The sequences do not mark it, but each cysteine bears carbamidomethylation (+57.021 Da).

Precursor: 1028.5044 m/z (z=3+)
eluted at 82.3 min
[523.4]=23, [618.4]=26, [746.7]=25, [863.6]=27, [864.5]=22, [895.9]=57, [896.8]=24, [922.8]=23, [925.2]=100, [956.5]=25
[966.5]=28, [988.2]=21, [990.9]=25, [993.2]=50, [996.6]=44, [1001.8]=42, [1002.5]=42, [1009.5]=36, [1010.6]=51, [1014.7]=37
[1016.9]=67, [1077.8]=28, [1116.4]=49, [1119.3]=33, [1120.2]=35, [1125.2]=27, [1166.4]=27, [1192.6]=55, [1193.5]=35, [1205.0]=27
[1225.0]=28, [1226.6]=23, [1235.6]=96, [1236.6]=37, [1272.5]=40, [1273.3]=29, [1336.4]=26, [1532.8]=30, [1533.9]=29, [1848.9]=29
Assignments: 1009.5 is y8, 1235.6 is y10, 618.4 is y10++, 1336.4 is y11, 895.9 is y15++, 1125.2 is y19++, 523.4 is b4, 1192.6 is b10, 1848.9 is b16, 925.2 is b16++, 1193.5 is b10 13C, 1236.6 is y10 13C
Assignment: FLDM(ox)PQSPLFTLNLNTPESWM(ox)VESVR [highly likely]
Formula: C138H211N33O43S2 | Theoretical neutral mass: 3082.4780 Da | Error: +4.3 ppm | Explained intensity: 37% | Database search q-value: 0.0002 | Protein: UDP-glucose:glycoprotein glucosyltransferase 1 (Uggt1, Q6P5E4) | Protein positions: 1061-1086

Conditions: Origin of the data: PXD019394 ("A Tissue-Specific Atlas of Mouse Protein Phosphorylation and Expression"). The sample was taken from Mus musculus. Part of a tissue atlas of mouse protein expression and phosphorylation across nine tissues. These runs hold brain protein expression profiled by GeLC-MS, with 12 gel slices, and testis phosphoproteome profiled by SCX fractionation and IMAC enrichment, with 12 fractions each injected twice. The sample: run type: fraction series; material: brain; extract: whole proteome, in-gel tryptic digest; fraction: 3. The protease used was trypsin. Instrument = LTQ Orbitrap; fragmentation = CID. MS2 resolution: low (0.5 m/z tolerance).